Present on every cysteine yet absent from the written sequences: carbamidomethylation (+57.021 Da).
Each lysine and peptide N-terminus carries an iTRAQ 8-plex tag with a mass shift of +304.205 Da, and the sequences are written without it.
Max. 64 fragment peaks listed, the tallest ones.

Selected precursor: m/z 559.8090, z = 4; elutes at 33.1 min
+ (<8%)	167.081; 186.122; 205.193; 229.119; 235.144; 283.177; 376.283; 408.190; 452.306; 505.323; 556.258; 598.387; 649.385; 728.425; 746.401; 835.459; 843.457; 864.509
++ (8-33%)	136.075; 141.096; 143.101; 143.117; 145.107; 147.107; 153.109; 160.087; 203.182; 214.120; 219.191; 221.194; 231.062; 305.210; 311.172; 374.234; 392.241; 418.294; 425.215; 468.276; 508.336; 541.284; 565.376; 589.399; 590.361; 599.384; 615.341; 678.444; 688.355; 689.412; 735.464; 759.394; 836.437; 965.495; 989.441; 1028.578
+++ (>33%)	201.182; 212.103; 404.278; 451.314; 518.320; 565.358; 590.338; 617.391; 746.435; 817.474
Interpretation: VNVEAPNVNMEGLGGK
Estimated confidence: 0.99
Next best: none found
Elemental formula: C82[13C]14H162N26[15N]2O30S | Mass error: -3.3 ppm | Matched intensity: 53% | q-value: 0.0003 | From protein: AHNAK nucleoprotein (Ahnak, E9Q616) | Protein positions: 665-680 | Taxon: Mus musculus | Precursor neutral mass: 2235.207 Da | Order taken from the database: P6-N7, V8-M10
Peak labels:
451.314  y1
508.336  y2
565.358  y3
678.444  y4
735.464  y5
864.509  y6
404.278  b1
518.320  b2
617.391  b3
746.435  b4
817.474  b5
1028.578  b7
599.384  b3-H2O
728.425  b4-H2O
376.283  a1
589.399  a3
186.122  NV-CO internal
212.103  PN internal
214.120  NV internal
229.119  VE internal
311.172  PNV internal
425.215  PNVN internal
556.258  PNVNM internal
305.210  whole tag

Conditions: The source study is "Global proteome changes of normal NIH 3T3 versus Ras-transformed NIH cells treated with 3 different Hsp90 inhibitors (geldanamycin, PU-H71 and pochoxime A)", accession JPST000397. Taxon: Mus musculus. Sample conditions: material: cultured fibroblast cells; time: 24 h treatment; medium: DMEM with 10% fetal bovine serum; mixed in run: normal NIH-3T3 and Ras-transformed NIH-3T3 cells treated with vehicle (DMSO), geldanamycin, PU-H71 or pochoxime A. Enzymatic digestion was performed using trypsin. The peptides were measured on TripleTOF 5600.